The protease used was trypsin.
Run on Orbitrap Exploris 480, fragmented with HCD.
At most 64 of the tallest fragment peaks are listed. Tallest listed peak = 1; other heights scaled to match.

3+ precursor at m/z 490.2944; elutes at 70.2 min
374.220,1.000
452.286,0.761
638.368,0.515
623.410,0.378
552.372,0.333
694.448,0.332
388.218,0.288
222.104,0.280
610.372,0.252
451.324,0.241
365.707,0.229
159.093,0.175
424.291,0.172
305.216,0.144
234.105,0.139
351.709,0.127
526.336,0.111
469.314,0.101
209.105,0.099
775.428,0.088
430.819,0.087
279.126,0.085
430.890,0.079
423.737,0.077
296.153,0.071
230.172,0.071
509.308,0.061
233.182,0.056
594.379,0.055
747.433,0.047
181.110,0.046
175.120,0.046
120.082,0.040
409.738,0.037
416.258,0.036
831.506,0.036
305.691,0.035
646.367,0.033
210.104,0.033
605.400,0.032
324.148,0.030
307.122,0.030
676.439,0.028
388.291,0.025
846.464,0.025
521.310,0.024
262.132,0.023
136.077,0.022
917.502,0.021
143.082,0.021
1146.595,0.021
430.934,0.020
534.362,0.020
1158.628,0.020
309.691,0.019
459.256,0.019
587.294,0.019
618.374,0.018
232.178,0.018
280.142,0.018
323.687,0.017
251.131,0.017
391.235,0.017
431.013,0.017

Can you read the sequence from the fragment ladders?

The precursor has m/z 490.2944 and charge 3+, which gives a neutral mass of 1467.861 Da.

For the y series, read from the C-terminus and start from water plus a proton (19.018):
y1 451.324: +432.306 = K(+304.21)
y2 552.372: +101.048 = T
y3 623.410: +71.038 = A
y4 694.448: +71.038 = A
y5 831.506: +137.058 = H
MH+ - last y ion: 637.36 = possibly F + W, after taking off the terminal +304.21 (order not shown)

b series, reading in from the N-terminus, initial value a proton (1.007):
b1 452.286: +451.279 = F with the terminal +304.21
b2 638.368: +186.082 = W
b3 775.428: +137.060 = H
b4 846.464: +71.036 = A
b5 917.502: +71.038 = A
Subtracting water and the last b ion from MH+: 533.36 = possibly K(+304.21) + T (order not shown)

Spectrum assigned to [TMTpro]-FWHAATK[TMTpro] (calc. 1467.848 Da).

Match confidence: very strong, 99%
What each peak is: 451.32 (y1 +K[TMTpro]), 552.37 (y2 +T), 623.41 (y3 +A), 694.45 (y4 +A), 831.51 (y5 +H), 416.26 (y5++), 452.29 (b1 +[TMTpro]-F), 638.37 (b2 +W), 775.43 (b3 +H), 388.22 (b3++), 846.46 (b4 +A), 423.74 (b4++), 917.50 (b5 +A), 459.26 (b5++), 534.36 (y2-H2O), 605.40 (y3-H2O), 676.44 (y4-H2O), 424.29 (a1), 610.37 (a2), 747.43 (a3), 143.08 (int(AA)), 181.11 (int(HA-CO)), 209.11 (int(HA)), 280.14 (int(HAA)), 296.15 (int(WH-CO)), 324.15 (int(WH)), 120.08 (Imm-F), 159.09 (Imm-W), 305.22 (cleaved tag)